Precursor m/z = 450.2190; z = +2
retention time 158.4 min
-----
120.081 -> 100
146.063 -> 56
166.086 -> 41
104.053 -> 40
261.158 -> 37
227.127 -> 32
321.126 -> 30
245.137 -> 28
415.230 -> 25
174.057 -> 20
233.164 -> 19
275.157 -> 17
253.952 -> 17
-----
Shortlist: none found
Precursor neutral mass: 898.423 Da

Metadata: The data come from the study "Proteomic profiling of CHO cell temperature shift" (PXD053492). The biological source of the sample is Cricetulus griseus. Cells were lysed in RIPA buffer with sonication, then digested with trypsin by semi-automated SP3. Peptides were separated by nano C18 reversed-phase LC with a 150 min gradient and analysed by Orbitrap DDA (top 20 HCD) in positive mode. Recorded for this sample: strain: CHO-K1 (monoclonal antibody producing); material: cells; medium: SFM-II; treatment: 37 °C (no shift). Enzyme: trypsin. Fragmentation by HCD; spectra measured on Orbitrap Eclipse.